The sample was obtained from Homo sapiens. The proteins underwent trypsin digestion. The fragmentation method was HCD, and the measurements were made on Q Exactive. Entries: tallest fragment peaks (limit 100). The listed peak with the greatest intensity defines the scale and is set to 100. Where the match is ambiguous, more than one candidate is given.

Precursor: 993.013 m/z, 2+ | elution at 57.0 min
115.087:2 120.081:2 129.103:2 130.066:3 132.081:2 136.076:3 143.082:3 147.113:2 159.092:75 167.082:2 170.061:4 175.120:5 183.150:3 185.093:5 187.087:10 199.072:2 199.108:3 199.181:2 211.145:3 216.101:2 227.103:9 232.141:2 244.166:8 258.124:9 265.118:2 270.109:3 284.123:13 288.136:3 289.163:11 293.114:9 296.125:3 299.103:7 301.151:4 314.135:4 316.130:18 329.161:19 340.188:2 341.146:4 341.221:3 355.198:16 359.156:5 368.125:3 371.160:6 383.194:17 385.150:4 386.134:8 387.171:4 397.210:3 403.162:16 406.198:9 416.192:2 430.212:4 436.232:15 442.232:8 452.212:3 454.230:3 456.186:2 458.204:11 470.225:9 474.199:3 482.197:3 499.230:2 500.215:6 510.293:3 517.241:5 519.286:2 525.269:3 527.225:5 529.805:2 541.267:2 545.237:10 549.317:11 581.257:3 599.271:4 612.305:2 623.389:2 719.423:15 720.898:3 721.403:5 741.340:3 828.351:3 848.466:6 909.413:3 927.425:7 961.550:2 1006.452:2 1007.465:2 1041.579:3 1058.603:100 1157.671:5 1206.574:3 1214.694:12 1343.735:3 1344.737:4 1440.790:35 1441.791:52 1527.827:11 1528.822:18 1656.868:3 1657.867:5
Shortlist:
- AAWESPEGVPIEGIIFGGR - confident, 99%
Chemical formula: C91H137N23O27 | Calculated monoisotopic mass: 1984.0054 Da | Share of listed intensity explained: 77% | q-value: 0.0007 | Observed mass: 1984.011 Da | Order taken from the database: G13-I14
Peaks accounted for:
1058.603,y10
159.092,imm(W)
1441.791,y14 13C
1440.790,y14
329.161,b3
1528.822,y15 13C
316.130,int(WE)
383.194,int(PEGV)
403.162,int(WES)
719.423,y7
436.232,y4
284.123,int(PEG)
1214.694,y12
1527.827,y15
549.317,y5
289.163,y3
458.204,b4
545.237,b5
227.103,int(PE)
258.124,int(AW)
927.425,b9
848.466,y8
371.160,int(SPEG)
500.215,int(WESP)
175.120,y1
1657.867,y16 13C
1157.671,y11
527.225,b5-H2O
185.093,int(SP)
517.241,a5
1344.737,y13 13C
314.135,int(ESP)
385.150,int(WES-H2O)
430.212,a4
510.293,int(PIEGI)
1343.735,y13
296.125,int(ESP-H2O)
143.082,b2
288.136,int(WE-CO)
828.351,b8
474.199,int(AWES)
909.413,b9-H2O
1656.868,y16
183.150,int(PI-CO)
397.210,int(PIEG)
199.108,int(PE-CO)
1041.579,y10-NH3
720.898,y14++
211.145,int(PI)
529.805,y10++
167.082,int(SP-H2O)
120.081,imm(F)
340.188,int(PIE)
232.141,y2
961.550,y9
115.087,a2